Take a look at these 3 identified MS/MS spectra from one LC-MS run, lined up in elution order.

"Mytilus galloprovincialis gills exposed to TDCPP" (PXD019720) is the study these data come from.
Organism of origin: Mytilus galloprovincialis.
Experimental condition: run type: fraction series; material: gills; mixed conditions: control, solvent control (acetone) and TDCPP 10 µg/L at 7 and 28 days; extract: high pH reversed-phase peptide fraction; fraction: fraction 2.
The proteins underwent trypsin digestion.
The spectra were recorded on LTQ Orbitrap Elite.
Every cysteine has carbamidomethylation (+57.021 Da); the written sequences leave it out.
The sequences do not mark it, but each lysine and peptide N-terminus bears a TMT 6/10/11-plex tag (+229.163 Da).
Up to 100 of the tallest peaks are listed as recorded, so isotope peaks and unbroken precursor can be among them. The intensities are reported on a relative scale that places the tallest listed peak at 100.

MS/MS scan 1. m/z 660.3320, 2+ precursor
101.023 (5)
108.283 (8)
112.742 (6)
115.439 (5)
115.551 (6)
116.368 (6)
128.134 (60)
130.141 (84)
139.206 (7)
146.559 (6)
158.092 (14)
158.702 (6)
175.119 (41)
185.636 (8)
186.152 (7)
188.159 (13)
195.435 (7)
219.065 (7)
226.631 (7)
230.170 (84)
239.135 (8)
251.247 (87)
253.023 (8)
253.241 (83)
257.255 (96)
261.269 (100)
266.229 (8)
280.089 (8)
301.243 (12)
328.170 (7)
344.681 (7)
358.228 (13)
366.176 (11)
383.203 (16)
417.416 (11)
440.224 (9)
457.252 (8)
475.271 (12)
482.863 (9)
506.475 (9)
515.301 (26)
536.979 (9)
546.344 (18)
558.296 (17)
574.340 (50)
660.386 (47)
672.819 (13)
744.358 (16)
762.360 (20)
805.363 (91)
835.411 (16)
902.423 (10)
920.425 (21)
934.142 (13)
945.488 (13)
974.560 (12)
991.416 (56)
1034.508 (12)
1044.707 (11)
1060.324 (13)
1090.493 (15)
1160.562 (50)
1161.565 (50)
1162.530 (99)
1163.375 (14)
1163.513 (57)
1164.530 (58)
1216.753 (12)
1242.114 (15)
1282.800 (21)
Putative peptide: VADSCTGPQR (0.99)
Explained intensity: 33%
Bonds covered: 6 of 9
Assignments: 128.13 is reporter ion, 130.14 is reporter ion, 158.09 is y_1-NH3, 175.12 is y_1, 230.17 is intact tag, 301.24 is a_1, 383.20 is y_3-NH3, 440.22 is y_4-NH3, 457.25 is y_4, 515.30 is b_3, 558.30 is y_5, 744.36 is b_5-H2O, 762.36 is b_5, 805.36 is y_7, 902.42 is b_7-H2O, 920.43 is b_7, 991.42 is y_9

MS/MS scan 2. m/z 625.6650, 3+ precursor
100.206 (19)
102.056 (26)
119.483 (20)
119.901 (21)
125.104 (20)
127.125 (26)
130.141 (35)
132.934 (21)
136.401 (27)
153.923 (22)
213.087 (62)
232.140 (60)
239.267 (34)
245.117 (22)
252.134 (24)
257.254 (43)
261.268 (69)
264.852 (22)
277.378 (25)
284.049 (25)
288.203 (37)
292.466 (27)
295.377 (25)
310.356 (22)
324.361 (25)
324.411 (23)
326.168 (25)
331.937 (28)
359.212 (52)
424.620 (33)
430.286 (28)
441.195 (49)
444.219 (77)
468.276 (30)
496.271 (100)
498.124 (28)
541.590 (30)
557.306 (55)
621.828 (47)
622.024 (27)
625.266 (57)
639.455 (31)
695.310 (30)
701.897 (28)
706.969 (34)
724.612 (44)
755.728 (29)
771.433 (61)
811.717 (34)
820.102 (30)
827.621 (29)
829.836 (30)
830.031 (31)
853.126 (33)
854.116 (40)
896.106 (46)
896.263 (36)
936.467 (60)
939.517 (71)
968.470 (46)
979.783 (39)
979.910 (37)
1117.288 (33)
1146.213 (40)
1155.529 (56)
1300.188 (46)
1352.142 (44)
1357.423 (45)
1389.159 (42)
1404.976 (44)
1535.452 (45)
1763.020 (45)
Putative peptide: EHPDLDPATILPDGR (0.99)
Explained intensity: 27%
Bonds covered: 7 of 14
From protein: Ubiquitin carboxyl-terminal hydrolase 9/24 (MGAL_10B029378, A0A8B6BZS0)
Assignments: 102.06 is immonium E, 127.13 is reporter ion, 130.14 is reporter ion, 232.14 is y_2, 326.17 is int PDL, 359.21 is b_1, 441.20 is int PDLD, 444.22 is y_4, 468.28 is a_2, 496.27 is b_2, 557.31 is y_5, 771.43 is y_7, 936.47 is b_6, 939.52 is y_9

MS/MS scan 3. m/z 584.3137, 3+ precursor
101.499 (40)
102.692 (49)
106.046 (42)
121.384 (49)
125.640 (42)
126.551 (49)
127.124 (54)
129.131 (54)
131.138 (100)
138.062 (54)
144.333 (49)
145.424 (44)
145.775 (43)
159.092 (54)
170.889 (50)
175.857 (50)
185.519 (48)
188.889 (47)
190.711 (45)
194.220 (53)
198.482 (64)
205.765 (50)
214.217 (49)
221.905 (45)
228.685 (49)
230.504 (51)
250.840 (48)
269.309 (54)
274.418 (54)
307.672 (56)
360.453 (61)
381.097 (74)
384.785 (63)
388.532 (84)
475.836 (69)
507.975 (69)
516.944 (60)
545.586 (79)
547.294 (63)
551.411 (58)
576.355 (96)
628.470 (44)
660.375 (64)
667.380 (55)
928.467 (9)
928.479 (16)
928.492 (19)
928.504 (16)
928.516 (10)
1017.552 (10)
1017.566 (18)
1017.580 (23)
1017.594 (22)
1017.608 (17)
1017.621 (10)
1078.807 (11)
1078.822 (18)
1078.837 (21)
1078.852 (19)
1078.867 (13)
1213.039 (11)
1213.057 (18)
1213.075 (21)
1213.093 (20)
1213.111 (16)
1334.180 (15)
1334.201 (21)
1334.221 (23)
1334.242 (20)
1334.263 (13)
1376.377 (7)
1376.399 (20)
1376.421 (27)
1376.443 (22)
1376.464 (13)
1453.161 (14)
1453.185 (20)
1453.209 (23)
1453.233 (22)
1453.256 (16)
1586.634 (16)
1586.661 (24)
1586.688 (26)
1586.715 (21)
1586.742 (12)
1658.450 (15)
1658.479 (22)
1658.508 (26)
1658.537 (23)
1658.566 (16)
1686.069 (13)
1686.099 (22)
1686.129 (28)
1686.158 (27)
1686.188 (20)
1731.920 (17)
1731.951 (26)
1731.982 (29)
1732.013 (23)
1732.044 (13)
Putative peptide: TTDLAEEWAEK (0.85); alternatively another sequence or form (0.15)
Explained intensity: 14%
Bonds covered: 3 of 10
From protein: Transgelin (MGAL_10B011673, A0A8B6E9J1)
Assignments: 127.12 is reporter ion, 129.13 is reporter ion, 131.14 is reporter ion, 159.09 is immonium W, 547.29 is b_3, 576.36 is y_3, 660.38 is b_4